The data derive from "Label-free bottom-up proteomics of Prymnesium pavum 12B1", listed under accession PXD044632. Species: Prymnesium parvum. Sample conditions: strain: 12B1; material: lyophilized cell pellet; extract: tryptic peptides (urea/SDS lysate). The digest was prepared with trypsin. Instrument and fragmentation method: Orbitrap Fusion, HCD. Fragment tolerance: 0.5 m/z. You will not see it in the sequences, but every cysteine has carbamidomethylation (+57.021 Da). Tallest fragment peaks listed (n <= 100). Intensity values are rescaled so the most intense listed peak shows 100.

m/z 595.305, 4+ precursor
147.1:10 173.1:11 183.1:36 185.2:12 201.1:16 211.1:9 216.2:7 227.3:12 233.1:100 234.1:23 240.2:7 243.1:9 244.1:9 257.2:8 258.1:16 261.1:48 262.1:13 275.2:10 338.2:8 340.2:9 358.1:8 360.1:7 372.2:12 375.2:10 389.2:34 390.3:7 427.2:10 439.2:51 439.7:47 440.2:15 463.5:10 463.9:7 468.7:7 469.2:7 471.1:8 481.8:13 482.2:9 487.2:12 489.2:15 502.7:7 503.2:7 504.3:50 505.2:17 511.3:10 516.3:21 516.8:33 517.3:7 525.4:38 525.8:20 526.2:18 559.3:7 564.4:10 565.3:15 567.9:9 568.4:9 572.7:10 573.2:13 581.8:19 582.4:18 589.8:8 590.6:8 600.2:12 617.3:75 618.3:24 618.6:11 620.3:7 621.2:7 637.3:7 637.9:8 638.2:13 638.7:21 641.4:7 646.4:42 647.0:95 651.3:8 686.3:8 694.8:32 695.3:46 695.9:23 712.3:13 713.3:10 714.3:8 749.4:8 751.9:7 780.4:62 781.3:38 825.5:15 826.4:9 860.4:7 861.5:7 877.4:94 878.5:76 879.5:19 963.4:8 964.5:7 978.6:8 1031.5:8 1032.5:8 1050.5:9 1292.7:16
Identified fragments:
  147.1 y1
  233.1 a2
  243.1 b2-H2O
  257.2 y2-H2O
  261.1 b2
  275.2 y2
  372.2 y3-NH3
  375.2 b3
  389.2 y3
  390.3 y3 13C
  439.2 y7(2+)
  481.8 b8(2+)
  487.2 b4-NH3 or y4-NH3
  504.3 y4 or b4
  525.4 b9(2+)
  581.8 b10(2+)
  617.3 y5
  618.3 y5 13C
  637.3 b11-H2O(2+)
  641.4 b5
  646.4 b11(2+)
  694.8 b12(2+)
  712.3 b6
  780.4 y6
  781.3 y6 13C
  825.5 b7
  826.4 b7 13C
  877.4 y7
  1031.5 b9-H2O
  1032.5 b9-NH3
Peptide candidates:
1) IFNEHALHSIEPLPYLDNQK - 0.99
Modified residues: none
Chemical formula: C109H164N28O32
Explained intensity: 46%
Bonds covered: 16 of 19
From protein: Amine oxidase (AB1Y20_022951, A0AB34JET0)
Location: 216-235
Neutral mass: 2377.191 Da